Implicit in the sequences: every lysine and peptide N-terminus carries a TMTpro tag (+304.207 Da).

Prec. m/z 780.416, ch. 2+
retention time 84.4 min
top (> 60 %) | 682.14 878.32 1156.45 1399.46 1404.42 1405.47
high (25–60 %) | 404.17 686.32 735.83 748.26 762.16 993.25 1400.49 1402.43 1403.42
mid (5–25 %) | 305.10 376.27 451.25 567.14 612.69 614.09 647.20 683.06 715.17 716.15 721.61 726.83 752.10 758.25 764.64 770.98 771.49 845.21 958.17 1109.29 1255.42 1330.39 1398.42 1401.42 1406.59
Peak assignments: 376.27 a1, 404.17 b1, 451.25 y1, 567.14 b2, 614.09 y2, 682.14 b3, 683.06 b3 iso1, 715.17 y3, 716.15 y3 iso1, 771.49 prec-H2O^2+, 845.21 b4, 878.32 y4, 993.25 y5, 1109.29 b6, 1156.45 y6
Top hit: VYDYTM(diox)K (0.90)
PTMs: dioxidation on M6
Formula: C58[13C]14H112N10[15N]4O21S
Theoretical neutral mass: 1558.8198 Da
Residues the ladder does not order: none

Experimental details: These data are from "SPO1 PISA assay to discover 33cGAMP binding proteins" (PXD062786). The biological source of the sample is Bacillus phage SPO1. Conditions of this sample: material: phage-infected cell lysate; extract: soluble protein after heat treatment (PISA); multiplexed conditions: buffer control, 3′3′-cGAMP 200 µM, 3′3′-cGG 200 µM; heat gradient 48–58 °C. Protease: trypsin. Fragmentation was carried out by CID, with Orbitrap Eclipse as the instrument. Expect fragment mass errors of up to 0.5 m/z.